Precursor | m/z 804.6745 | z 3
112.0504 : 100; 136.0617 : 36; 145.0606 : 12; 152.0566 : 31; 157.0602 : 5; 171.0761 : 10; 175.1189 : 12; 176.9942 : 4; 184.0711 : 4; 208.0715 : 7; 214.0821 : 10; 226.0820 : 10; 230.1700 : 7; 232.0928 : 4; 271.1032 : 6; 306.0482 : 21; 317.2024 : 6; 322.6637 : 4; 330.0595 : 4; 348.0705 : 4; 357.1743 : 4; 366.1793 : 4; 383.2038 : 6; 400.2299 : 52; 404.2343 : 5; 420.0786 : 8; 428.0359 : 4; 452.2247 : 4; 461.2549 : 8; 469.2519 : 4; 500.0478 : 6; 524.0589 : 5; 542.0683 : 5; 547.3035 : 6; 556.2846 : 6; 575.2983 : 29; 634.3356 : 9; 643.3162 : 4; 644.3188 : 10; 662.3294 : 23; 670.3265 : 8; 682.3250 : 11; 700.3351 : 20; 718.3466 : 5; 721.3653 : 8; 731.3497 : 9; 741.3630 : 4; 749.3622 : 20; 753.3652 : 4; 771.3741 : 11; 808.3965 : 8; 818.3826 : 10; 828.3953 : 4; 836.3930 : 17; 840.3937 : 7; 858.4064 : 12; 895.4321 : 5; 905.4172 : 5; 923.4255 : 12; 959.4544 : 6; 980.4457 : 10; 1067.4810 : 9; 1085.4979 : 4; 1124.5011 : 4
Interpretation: [+229.1629]-SSGNSSSSGSGSGSTSAGSSS[+79.9663]PGAR
P(correct): 95%
Mods: a TMT 6/10/11-plex tag on the N-terminus and phosphorylation on S21 | Chemical formula: C84[13C]4H148N30[15N]O46P | Monoisotopic mass: 2411.0037 Da | Precursor mass error: -0.8 ppm | Intensity explained: 53% | Bond coverage: 13 of 24 | Species: Homo sapiens | Observed mass: 2411.002 Da | Stretches of unproven order: S12-S21, P22-A24
Identified fragments:
145.0606 → SG internal
175.1189 → y1
214.0821 → SSG-H2O internal
230.1700 → cleaved tag
232.0928 → SSG internal
317.2024 → b1
383.2038 → y4-NH3
400.2299 → y4
404.2343 → b2
461.2549 → b3
469.2519 → y5-H3PO4
547.3035 → a4
556.2846 → y6-H3PO4
575.2983 → b4
634.3356 → a5
643.3162 → y7-H3PO4
644.3188 → b5-H2O
662.3294 → b5
700.3351 → y8-H3PO4
721.3653 → a6
731.3497 → b6-H2O
749.3622 → b6
771.3741 → y9-H3PO4
808.3965 → a7
818.3826 → b7-H2O
836.3930 → b7
858.4064 → y10-H3PO4
895.4321 → a8
905.4172 → b8-H2O
923.4255 → b8
959.4544 → y11-H3PO4
980.4457 → b9
1067.4810 → b10
1124.5011 → b11

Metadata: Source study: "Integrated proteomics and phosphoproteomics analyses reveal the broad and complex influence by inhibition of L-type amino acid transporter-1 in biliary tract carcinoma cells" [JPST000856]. Origin (species): Homo sapiens. Experimental condition: strain: HuCCT1; material: biliary tract cancer cells; extract: IMAC phosphopeptide enrichment. Proteins were cut into peptides with trypsin. The peptides were measured on Q Exactive.